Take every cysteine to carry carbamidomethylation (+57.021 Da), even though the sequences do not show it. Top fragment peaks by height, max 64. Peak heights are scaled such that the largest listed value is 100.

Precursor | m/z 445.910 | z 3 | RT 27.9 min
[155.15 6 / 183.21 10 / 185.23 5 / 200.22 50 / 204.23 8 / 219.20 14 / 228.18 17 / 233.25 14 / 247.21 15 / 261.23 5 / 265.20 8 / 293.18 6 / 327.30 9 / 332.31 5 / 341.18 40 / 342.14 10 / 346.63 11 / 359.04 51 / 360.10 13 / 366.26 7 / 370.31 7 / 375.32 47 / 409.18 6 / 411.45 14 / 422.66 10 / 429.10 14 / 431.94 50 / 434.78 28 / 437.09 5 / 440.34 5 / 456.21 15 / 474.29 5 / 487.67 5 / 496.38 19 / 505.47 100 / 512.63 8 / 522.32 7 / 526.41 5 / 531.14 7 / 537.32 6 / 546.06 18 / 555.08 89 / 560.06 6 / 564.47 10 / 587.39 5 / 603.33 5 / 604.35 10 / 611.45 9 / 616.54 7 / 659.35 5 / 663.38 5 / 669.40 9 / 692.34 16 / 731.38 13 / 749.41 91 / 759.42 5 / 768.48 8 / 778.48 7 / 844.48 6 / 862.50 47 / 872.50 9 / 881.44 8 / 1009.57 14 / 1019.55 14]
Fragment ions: y2 +GK (204.23); y3 +H (341.18); y4 +D (456.21); y6 +HV (692.34); y6++ (346.63); y7 +G (749.41); y7++ (375.32); y8 +I (862.50); y8++ (431.94); y9 +F (1009.57); y9++ (505.47); y10++ +V (555.08); y11++ +L (611.45); b2 +NL (228.18); b3 +V (327.30); b4 +F (474.29); b5 +I (587.39); y5-H2O (537.32); y7-H2O (731.38); y7-H2O++ (366.26); y8-H2O (844.48); y9-H2O++ (496.38); a2 (200.22)
Ranked matches:
1. NLVFIGHVDHGK (0.99)
Elemental formula: C61H94N18O16 | Intensity explained: 62% | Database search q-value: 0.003 | Precursor neutral mass: 1334.708 Da | Peptide ends: one end was not made by the enzyme | Order taken from the database: H7-V8, G11-K12

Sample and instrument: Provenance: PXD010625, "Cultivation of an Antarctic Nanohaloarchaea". Proteins were proteolysed with trypsin. Instrument: Orbitrap Fusion Lumos. MS2 resolution: low (0.5 m/z tolerance).